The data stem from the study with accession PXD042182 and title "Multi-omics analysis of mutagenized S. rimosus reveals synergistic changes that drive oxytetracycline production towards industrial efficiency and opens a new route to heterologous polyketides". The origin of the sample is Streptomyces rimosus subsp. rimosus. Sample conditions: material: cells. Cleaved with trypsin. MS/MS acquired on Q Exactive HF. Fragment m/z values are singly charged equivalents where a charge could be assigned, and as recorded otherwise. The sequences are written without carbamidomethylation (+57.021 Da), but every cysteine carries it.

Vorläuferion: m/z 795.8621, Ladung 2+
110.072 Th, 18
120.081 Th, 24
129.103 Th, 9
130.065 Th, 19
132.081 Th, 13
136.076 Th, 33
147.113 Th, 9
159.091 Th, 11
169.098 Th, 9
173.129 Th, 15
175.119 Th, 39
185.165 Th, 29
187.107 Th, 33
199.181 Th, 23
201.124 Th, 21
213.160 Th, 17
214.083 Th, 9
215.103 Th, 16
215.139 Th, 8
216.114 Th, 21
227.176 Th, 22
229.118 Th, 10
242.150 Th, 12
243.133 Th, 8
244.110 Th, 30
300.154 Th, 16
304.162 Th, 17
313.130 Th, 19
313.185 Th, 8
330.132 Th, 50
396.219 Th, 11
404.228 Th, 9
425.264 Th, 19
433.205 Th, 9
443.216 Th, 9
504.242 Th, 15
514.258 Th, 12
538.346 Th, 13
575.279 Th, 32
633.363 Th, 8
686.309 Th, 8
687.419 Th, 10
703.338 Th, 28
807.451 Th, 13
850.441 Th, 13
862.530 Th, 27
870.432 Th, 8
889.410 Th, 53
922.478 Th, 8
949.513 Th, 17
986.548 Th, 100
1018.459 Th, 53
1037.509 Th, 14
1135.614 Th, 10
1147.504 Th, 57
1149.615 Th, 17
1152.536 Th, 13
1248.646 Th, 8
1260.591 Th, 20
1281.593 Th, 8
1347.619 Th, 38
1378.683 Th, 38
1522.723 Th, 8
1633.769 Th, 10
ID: GWSLEEWQAAEER
Confidence: confident, 99%
Elemental formula: C70H99N19O24
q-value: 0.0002
From protein: SalK (SRIMR7_05920, A0ABY3YUM4)
Location: 206-218
Species: Streptomyces rimosus
Neutral mass: 1589.710 Da
Order not shown by the fragments: G1-W2
Ion assignments: imm W = 159.091, y1 = 175.119, a2 = 216.114, b2 = 244.110, y2 = 304.162, b3-H2O = 313.130, int(AEE) = 330.132, y3 = 433.205, y4 = 504.242, y5 = 575.279, y6-NH3 = 686.309, y6 = 703.338, y7 = 889.410, y8 = 1018.459, y9 = 1147.504, y10 = 1260.591, y11 = 1347.619